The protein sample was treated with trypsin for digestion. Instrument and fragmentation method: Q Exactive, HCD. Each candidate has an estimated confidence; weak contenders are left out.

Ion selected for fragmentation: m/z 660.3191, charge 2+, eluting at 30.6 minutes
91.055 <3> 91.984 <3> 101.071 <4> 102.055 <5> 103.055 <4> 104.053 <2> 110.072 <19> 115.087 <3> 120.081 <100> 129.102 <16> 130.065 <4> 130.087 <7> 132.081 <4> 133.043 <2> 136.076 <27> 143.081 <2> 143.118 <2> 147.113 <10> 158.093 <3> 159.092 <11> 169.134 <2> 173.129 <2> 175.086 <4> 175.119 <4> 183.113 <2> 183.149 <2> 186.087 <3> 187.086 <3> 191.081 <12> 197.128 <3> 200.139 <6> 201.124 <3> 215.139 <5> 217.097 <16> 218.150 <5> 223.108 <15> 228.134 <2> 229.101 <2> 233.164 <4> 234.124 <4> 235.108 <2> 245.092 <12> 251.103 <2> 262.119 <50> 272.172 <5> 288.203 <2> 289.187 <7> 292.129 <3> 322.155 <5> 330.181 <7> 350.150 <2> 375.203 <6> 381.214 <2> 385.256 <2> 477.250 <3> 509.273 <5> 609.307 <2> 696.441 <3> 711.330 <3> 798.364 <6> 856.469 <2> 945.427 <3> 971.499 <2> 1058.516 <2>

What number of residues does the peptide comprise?
12 residues.

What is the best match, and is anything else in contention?
FNLFSSDGYAAK (99%)

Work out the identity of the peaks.
internal-AA-CO 115.09; imm(F) 120.08; y1-H2O 129.10; y1-NH3 130.09; imm(Y) 136.08; internal-AA 143.08; y1 147.11; y2-H2O 200.14; y2-NH3 201.12; internal-FS-H2O 217.10; y2 218.15; internal-NL 228.13; a2 234.12; internal-FS 235.11; b2-NH3 245.09; b2 262.12; y3 289.19; internal-GYA 292.13; b3 375.20; y5 509.27; b5 609.31; y7 711.33; y8 798.36; y9 945.43; y10 1058.52

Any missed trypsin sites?
None were missed.

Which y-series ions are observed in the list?
y1, y2, y3, y5, y7, y8, y9 and y10.

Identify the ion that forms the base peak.
The ion imm(F) gives the peak at m/z 120.081; it corresponds to the immonium ion of phenylalanine.

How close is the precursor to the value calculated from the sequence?
Calculated m/z: 660.3170; error: +3.2 ppm.